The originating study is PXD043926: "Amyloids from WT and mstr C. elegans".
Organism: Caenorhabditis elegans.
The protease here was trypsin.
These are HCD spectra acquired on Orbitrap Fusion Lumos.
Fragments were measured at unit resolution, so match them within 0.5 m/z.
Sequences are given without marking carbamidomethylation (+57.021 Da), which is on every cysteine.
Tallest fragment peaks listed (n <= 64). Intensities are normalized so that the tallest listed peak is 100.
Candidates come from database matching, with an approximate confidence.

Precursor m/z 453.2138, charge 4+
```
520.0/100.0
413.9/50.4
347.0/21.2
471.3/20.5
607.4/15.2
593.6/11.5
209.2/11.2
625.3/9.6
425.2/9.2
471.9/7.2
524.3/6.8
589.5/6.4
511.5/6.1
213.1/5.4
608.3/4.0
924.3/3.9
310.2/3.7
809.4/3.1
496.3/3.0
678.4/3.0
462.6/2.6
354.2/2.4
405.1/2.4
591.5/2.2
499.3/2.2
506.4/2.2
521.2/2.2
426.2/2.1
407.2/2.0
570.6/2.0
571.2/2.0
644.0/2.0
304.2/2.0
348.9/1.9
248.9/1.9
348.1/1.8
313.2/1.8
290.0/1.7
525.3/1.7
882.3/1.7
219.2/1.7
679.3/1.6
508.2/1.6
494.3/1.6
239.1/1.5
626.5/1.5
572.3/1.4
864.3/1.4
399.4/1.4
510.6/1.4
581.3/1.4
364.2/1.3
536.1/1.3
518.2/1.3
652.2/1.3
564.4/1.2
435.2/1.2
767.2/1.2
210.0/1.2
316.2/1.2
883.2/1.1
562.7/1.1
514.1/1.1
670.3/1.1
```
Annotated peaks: y6 2+ = 413.9 | y7 2+ +D = 471.3 | y8 2+ +P = 520.0 | y8 3+ = 347.0 | y9 2+ +F = 593.6 | b2 +AH = 209.2 | b3 +T = 310.2 | b4 +D = 425.2 | b4 2+ = 213.1 | b5 +V = 524.3 | b6 +T = 625.3 | y5-NH3 = 678.4 | b4-H2O = 407.2 | b5-H2O = 506.4 | b6-H2O = 607.4 | b5 isotope = 525.3 | y5-NH3 isotope = 679.3
Best candidate: AHTDVTFPDMSNYRR
Certainty: very high
Mods: none | Elemental formula: C77H116N24O25S | Monoisotopic mass: 1808.8264 Da | Precursor mass error: -0.2 ppm | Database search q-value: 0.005 | Source protein: Cytochrome b-c1 complex subunit Rieske, mitochondrial (isp-1, O44512) | Taxon: Caenorhabditis elegans | Observed mass: 1808.826 Da | Cleavage: one end was not made by the enzyme